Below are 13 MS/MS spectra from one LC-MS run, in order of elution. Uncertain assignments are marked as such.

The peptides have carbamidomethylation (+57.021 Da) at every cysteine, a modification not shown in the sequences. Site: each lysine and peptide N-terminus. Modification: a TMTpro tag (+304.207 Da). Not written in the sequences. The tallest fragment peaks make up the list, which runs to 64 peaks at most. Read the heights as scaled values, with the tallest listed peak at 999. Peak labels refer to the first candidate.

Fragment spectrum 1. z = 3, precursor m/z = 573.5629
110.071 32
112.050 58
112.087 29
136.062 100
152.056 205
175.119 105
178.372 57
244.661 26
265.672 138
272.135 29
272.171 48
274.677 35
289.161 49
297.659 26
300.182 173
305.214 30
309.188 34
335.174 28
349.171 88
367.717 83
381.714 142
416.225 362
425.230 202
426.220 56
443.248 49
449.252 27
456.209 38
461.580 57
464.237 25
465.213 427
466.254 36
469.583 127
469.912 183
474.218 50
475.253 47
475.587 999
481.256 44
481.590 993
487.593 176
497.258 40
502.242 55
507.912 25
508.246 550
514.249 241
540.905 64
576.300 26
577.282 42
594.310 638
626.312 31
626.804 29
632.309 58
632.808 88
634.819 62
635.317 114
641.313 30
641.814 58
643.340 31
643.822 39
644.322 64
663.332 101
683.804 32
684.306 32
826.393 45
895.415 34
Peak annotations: 175.119 is y1 +R | 289.161 is y2 +N | 426.220 is y3 +H | 497.258 is y4 +A | 594.310 is y5 +P | 297.659 is y5++ | 272.135 is y2-NH3 | 577.282 is y5-NH3 | 663.332 is y6-H3PO4 | 826.393 is y7-H3PO4 | 265.672 is b2-H3PO4++ | 349.171 is b3-H3PO4++ | 540.905 is precursor-H3PO4+++ | 110.071 is H immonium | 112.087 is R-NH3 immonium | 305.214 is cleaved tag
Call: S[Phospho]RS[Phospho]YS[Phospho]PAHNR [0.95]
Precursor error: -1.9 ppm; Share of listed intensity explained: 19%; From protein: Thyroid hormone receptor-associated protein 3 (Thrap3, Q569Z6); Organism: Mus musculus; Order taken from the database: S1-S5

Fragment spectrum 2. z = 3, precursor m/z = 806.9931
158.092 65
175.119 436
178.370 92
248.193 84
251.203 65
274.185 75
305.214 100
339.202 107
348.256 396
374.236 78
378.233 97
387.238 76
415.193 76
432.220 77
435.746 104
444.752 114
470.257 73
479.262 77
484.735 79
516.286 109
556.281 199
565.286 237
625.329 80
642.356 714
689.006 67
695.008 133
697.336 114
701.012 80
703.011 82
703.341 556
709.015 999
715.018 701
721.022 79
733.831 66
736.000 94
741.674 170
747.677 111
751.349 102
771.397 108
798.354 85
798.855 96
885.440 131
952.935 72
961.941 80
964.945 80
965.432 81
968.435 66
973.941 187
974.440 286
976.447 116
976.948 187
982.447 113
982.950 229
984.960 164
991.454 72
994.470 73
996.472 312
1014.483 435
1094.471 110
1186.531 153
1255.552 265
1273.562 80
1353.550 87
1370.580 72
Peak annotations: 175.119 is y1 +R | 432.220 is y3 +QE | 642.356 is y5 +PI | 771.397 is y6 +E | 885.440 is y7 +N | 1014.483 is y8 +E | 1186.531 is y10 +GD | 158.092 is y1-NH3 | 415.193 is y3-NH3 | 625.329 is y5-NH3 | 996.472 is y8-H2O | 1255.552 is y11-H3PO4 | 1370.580 is y12-H3PO4 | 697.336 is b3-H3PO4 | 484.735 is b5-H3PO4++ | 339.202 is internal PIQ | 305.214 is cleaved tag
Call: S[Phospho]RS[Phospho]RDS[Phospho]GDENEPIQER [0.95]
Precursor error: -0.0 ppm; Share of listed intensity explained: 31%; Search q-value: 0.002; Order taken from the database: S1-S6, G7-D8, P12-I13, Q14-E15

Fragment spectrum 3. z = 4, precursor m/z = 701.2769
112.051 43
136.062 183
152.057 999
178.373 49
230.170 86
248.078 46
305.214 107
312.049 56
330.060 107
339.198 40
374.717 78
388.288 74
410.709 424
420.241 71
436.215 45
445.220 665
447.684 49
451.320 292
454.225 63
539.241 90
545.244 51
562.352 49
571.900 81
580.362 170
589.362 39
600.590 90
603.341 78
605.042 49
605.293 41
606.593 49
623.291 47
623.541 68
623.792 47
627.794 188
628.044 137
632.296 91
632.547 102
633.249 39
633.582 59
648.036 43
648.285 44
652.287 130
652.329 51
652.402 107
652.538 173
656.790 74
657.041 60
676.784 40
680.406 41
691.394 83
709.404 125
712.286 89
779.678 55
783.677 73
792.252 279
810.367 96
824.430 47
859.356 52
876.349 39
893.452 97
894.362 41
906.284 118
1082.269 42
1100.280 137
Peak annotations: 451.320 is y1 +K | 580.362 is y2 +E | 709.404 is y3 +E | 824.430 is y4 +D | 420.241 is b1 +D | 410.709 is b4++ +RED | 562.352 is y2-H2O | 691.394 is y3-H2O | 893.452 is y5-H3PO4 | 859.356 is y11-H3PO4++ | 445.220 is b5-H3PO4++ | 676.784 is precursor-H3PO4++++ | 305.214 is cleaved tag
Call: DREDS[Phospho]PERCS[Phospho]DS[Phospho]DEEK [0.98]
Precursor error: -0.1 ppm; Share of listed intensity explained: 31%; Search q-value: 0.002; From protein: Clathrin interactor 1 (Clint1, Q99KN9); Organism: Mus musculus; Order taken from the database: R2-D4, S5-S12

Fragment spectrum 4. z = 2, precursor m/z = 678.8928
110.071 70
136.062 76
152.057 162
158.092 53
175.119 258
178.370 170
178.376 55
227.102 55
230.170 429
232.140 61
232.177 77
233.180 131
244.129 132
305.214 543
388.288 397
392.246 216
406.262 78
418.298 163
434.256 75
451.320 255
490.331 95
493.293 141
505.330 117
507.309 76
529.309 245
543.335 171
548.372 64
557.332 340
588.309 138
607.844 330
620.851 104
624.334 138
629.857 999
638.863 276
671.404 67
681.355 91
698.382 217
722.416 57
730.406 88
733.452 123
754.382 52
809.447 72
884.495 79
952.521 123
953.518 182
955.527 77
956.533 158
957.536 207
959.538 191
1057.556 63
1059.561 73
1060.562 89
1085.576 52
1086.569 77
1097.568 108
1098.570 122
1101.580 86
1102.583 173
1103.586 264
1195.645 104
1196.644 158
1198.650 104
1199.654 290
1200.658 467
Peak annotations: 244.129 is y2 +PQ | 733.452 is y4 +GK | 392.246 is b1 +S | 493.293 is b2 +T | 624.334 is b3 +M | 681.355 is b4 +G | 557.332 is b5++ +K | 227.102 is y2-NH3 | 305.214 is cleaved tag
Call: STMGKPQ [0.30]

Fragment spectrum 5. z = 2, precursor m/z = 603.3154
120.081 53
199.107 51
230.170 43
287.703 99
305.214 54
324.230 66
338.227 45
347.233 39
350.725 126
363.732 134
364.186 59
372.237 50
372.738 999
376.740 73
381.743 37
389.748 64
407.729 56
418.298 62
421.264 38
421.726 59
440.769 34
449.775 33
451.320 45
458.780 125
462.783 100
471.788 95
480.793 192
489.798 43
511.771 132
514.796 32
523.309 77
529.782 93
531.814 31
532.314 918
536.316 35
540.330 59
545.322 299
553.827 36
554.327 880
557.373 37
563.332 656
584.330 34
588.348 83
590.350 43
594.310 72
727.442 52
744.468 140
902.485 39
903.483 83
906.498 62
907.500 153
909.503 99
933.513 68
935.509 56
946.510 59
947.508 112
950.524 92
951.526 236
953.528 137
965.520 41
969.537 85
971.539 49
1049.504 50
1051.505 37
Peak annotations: 364.186 is y3 +PTF | 418.298 is b1 +I | 421.726 is b4++ +RTS[Phospho] | 557.373 is b2-NH3 | 744.468 is b4-H3PO4 | 372.738 is b4-H3PO4++ | 421.264 is b5-H3PO4++ | 471.788 is b6-H3PO4++ | 511.771 is b6-H2O++ | 554.327 is precursor-H3PO4++ | 594.310 is precursor-H2O++ | 120.081 is F immonium | 305.214 is cleaved tag
Call: IRTS[Phospho]PTF [0.98]
Precursor error: -1.3 ppm; Share of listed intensity explained: 33%; From protein: Large ribosomal subunit protein uL23 (Rpl23a, P62751); Organism: Mus musculus; Termini: one end was not made by the enzyme; Order taken from the database: R2-S4, P5-F7

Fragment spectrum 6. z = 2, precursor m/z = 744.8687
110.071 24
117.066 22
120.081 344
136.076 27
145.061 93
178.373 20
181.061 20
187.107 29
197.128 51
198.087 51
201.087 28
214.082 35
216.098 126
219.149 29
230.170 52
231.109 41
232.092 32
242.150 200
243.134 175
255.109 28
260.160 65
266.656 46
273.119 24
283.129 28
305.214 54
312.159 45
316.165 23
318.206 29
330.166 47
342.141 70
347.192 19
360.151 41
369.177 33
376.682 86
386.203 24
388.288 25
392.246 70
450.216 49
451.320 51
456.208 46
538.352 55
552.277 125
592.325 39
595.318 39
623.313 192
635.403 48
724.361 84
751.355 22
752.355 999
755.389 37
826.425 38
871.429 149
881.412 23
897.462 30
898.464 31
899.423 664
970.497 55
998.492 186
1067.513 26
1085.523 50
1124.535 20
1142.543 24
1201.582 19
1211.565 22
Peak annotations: 260.160 is y2 +QL | 347.192 is y3 +S | 392.246 is b1 +S | 552.277 is b2 +C | 623.313 is b3 +A | 752.355 is b4 +E | 899.423 is b5 +F | 998.492 is b6 +V | 1085.523 is b7 +S | 1142.543 is b8 +G | 242.150 is y2-H2O | 243.134 is y2-NH3 | 330.166 is y3-NH3 | 386.203 is y4-H2O | 881.412 is b5-H2O | 1067.513 is b7-H2O | 1124.535 is b8-H2O | 1211.565 is b9-H2O | 595.318 is a3 | 724.361 is a4 | 871.429 is a5 | 970.497 is a6 | 117.066 is internal SG-CO | 145.061 is internal SG | 187.107 is internal VS | 198.087 is internal SQ-H2O | 201.087 is internal AE | 214.082 is internal SGS-H2O | 216.098 is internal SQ | 232.092 is internal SGS | 255.109 is internal GSQ-H2O | 273.119 is internal GSQ | 360.151 is internal SGSQ | 120.081 is F immonium | 305.214 is cleaved tag
Call: SCAEFVSGSQL [0.99]
Precursor error: -1.5 ppm; Share of listed intensity explained: 79%; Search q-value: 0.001; From protein: ATP synthase peripheral stalk subunit d, mitochondrial (Atp5pd, Q9DCX2); Organism: Mus musculus; Termini: one end was not made by the enzyme; Order taken from the database: Q10-L11

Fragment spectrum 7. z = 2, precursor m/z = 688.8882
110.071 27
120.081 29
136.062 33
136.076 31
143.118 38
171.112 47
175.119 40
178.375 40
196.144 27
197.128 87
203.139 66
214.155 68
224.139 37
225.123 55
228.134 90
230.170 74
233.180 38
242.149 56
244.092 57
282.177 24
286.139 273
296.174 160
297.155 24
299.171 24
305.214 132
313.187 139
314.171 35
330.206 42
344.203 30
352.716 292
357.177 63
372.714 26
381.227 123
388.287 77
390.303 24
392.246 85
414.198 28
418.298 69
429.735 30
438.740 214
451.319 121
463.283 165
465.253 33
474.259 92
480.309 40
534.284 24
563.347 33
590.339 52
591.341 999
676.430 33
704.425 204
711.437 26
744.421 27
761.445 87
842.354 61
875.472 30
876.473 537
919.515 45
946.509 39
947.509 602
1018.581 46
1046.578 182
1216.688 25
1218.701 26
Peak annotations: 203.139 is y2 +LA | 392.246 is b1 +S | 463.283 is b2 +A | 591.341 is b3 +Q | 704.425 is b4 +L | 761.445 is b5 +G | 876.473 is b6 +D | 947.509 is b7 +A | 1046.578 is b8 +V | 313.187 is y3-H2O | 314.171 is y3-NH3 | 744.421 is b5-NH3 | 563.347 is a3 | 676.430 is a4 | 919.515 is a7 | 1018.581 is a8 | 143.118 is internal LG-CO | 171.112 is internal LG | 214.155 is internal QL-CO | 228.134 is internal VQ | 242.149 is internal QL | 244.092 is internal GDA | 286.139 is internal LGD | 299.171 is internal QLG | 357.177 is internal LGDA | 414.198 is internal QLGD | 305.214 is cleaved tag
Call: SAQLGDAVQLA [0.99]
Precursor error: -1.0 ppm; Share of listed intensity explained: 65%; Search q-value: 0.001; Termini: one end was not made by the enzyme; Order taken from the database: L10-A11

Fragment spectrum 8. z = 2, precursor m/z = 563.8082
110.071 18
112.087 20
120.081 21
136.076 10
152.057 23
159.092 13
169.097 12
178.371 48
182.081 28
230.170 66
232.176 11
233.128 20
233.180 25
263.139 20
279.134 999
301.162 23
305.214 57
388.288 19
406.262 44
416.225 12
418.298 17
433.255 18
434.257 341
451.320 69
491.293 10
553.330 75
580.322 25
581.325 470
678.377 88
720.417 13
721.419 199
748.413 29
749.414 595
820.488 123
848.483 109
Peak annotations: 182.081 is y1 +Y | 279.134 is y2 +P | 434.257 is b1 +E | 581.325 is b2 +F | 678.377 is b3 +P | 749.414 is b4 +A | 848.483 is b5 +V | 406.262 is a1 | 553.330 is a2 | 721.419 is a4 | 820.488 is a5 | 169.097 is internal PA | 120.081 is F immonium | 136.076 is Y immonium | 305.214 is cleaved tag
Call: EFPAVPY [0.98]
Precursor error: -1.1 ppm; Share of listed intensity explained: 86%; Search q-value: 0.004; Termini: one end was not made by the enzyme; Order taken from the database: none

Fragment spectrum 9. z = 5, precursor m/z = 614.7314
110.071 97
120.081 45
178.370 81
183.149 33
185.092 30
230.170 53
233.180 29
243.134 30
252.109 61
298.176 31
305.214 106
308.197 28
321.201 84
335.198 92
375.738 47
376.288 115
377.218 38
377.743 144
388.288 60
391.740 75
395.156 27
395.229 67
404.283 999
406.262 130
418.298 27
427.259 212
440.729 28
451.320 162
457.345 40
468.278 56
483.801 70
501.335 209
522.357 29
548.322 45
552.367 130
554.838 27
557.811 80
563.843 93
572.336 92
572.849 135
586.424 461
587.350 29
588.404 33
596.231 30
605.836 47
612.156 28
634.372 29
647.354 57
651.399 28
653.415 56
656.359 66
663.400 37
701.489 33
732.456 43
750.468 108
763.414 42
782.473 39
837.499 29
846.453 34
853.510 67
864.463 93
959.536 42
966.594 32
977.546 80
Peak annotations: 451.320 is y1 +K | 552.367 is y2 +T | 653.415 is y3 +T | 750.468 is y4 +P | 375.738 is y4++ | 837.499 is y5 +S | 572.849 is y8++ +PPL | 406.262 is b1 +T | 732.456 is y4-H2O | 563.843 is y8-H2O++ | 572.336 is b3-H3PO4 | 782.473 is b5-H3PO4 | 853.510 is b6-H3PO4 | 966.594 is b7-H3PO4 | 298.176 is internal PLS | 308.197 is internal PPL | 395.229 is internal SPPL | 305.214 is cleaved tag
Call: TPS[Phospho]PLALEDTVELSSPPLSPTTK isolated at M+1 [0.99]
Share of listed intensity explained: 25%; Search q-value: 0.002; From protein: Lymphocyte-specific protein 1 (Lsp1, P19973); Organism: Mus musculus; Order taken from the database: P2-S15, P16-L18

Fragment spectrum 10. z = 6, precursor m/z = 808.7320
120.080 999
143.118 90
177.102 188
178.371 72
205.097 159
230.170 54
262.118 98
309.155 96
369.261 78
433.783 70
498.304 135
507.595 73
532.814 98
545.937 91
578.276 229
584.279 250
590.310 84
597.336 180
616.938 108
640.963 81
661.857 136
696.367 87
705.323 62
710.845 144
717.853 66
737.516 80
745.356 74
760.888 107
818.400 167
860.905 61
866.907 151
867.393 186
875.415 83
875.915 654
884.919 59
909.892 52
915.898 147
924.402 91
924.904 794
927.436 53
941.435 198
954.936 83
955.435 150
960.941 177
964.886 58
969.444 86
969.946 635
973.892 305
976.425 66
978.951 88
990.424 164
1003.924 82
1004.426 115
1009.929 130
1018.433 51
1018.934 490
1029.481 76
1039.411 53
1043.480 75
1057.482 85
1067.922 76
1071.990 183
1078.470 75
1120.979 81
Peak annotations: none made
Call: none found

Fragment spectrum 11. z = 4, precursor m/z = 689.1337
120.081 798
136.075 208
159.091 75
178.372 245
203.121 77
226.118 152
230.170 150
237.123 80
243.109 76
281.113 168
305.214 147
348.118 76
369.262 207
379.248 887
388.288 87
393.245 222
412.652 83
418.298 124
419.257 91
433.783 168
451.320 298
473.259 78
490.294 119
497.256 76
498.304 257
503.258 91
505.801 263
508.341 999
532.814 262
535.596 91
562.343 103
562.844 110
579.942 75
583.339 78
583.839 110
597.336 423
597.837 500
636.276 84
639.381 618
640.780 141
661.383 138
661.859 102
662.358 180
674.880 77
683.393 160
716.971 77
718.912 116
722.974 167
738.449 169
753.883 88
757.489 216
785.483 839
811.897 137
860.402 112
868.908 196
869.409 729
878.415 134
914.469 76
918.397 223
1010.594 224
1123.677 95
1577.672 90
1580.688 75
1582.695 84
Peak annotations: 451.320 is y1 +K | 508.341 is y2 +G | 639.381 is y3 +M | 738.449 is y4 +V | 419.257 is b1 +N | 490.294 is b2 +A | 785.483 is b5 +IS[Dehydrated]L | 1010.594 is b7 +PQ | 1123.677 is b8 +L | 757.489 is a5 | 136.075 is Y immonium | 305.214 is cleaved tag
Call: NAIS[Dehydrated]LPQLNQATYDSLVMGK [0.40]

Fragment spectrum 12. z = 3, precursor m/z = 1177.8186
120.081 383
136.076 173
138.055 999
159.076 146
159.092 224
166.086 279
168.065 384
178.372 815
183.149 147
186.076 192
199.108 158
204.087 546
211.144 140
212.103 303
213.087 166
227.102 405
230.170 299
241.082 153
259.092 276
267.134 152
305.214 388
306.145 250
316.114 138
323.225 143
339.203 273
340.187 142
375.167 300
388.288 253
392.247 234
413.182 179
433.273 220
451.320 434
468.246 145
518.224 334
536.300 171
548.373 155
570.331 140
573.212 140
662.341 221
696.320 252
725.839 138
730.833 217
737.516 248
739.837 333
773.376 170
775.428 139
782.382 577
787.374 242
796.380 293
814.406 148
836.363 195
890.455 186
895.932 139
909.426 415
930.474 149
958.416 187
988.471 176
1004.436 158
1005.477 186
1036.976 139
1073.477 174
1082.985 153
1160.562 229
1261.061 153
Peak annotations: 166.086 is y1 +F | 267.134 is y2 +T | 392.247 is b1 +S | 536.300 is b3 +GS | 958.416 is b15++ | 306.145 is y3-H2O | 662.341 is b5-H3PO4 | 775.428 is b6-H3PO4 | 890.455 is b7-H3PO4 | 1005.477 is b8-H3PO4 | 696.320 is b11-H3PO4++ | 739.837 is b12-H3PO4++ | 796.380 is b13-H3PO4++ | 836.363 is b13-H2O++ | 909.426 is b15-H3PO4++ | 1261.061 is b20-H3PO4++ | 316.114 is internal EDA | 340.187 is internal LPE | 413.182 is internal PEW | 573.212 is internal PEWC | 120.081 is F immonium | 159.092 is W immonium | 305.214 is cleaved tag
Call: SGSGS[Phospho]IDDDRDSLPEWCLEDAEEEMGTF [0.85]
Precursor error: +0.0 ppm; Share of listed intensity explained: 33%; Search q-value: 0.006; From protein: GRB10-interacting GYF protein 2 (Gigyf2, Q6Y7W8); Organism: Mus musculus; Termini: one end was not made by the enzyme; Order taken from the database: G2-S3, G4-E15, W16-G26

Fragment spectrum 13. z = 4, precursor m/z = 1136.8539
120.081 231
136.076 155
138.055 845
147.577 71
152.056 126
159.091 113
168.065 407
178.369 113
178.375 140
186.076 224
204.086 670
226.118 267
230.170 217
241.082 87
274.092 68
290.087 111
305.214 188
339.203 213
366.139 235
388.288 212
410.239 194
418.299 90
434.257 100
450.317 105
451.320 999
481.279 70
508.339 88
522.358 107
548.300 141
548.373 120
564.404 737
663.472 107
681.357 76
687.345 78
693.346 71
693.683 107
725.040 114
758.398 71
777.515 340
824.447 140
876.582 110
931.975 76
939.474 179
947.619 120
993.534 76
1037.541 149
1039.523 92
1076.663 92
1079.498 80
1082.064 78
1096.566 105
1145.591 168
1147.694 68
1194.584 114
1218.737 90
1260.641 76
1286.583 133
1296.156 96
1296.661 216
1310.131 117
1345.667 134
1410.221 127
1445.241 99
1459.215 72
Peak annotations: 451.320 is y1 +K | 564.404 is y2 +I | 663.472 is y3 +V | 777.515 is y4 +N | 876.582 is y5 +V | 947.619 is y6 +A | 1076.663 is y7 +E | 1147.694 is y8 +A | 1218.737 is y9 +A | 548.300 is b2 +QD | 824.447 is b4 +YI | 939.474 is b5 +D | 1194.584 is b15++ | 693.346 is b3-H2O | 1286.583 is b8-H3PO4 | 931.975 is b11-H3PO4++ | 1039.523 is b13-H3PO4++ | 1079.498 is b13-H2O++ | 1145.591 is b15-H3PO4++ | 1260.641 is b17-H3PO4++ | 1296.156 is b18-H3PO4++ | 1445.241 is b21-H3PO4++ | 339.203 is internal PQL | 410.239 is internal APQL | 481.279 is internal PQLAA | 136.076 is Y immonium | 305.214 is cleaved tag | 1296.661 is b18-H3PO4++ isotope
Call: QDYIDYS[Phospho]DSGKNTLVTEAVQAPQLAAEAVNVIK isolated at M+1 [0.80]; QDYIDYSDS[Phospho]GKNTLVTEAVQAPQLAAEAVNVIK isolated at M+1 [0.15]
These differ only in where the modification sits.
From protein: H/ACA ribonucleoprotein complex subunit DKC1 (Dkc1, Q9ESX5); Organism: Mus musculus

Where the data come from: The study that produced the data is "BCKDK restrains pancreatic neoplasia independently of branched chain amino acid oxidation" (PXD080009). The sample was sourced from Mus musculus. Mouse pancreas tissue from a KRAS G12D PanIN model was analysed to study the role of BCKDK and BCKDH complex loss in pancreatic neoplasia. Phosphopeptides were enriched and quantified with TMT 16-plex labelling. Pancreas ground under liquid nitrogen, lysed with SDC, S-trap tryptic digestion, TMTpro 16-plex labelling, Fe-NTA phosphopeptide enrichment, nanoLC Orbitrap Fusion Lumos with FAIMS, DDA hrMS2. Experimental condition: material: pancreas tissue; extract: phosphopeptide enrichment (Fe-NTA). Enzyme: trypsin. Data were collected with HCD fragmentation on Orbitrap Fusion Lumos.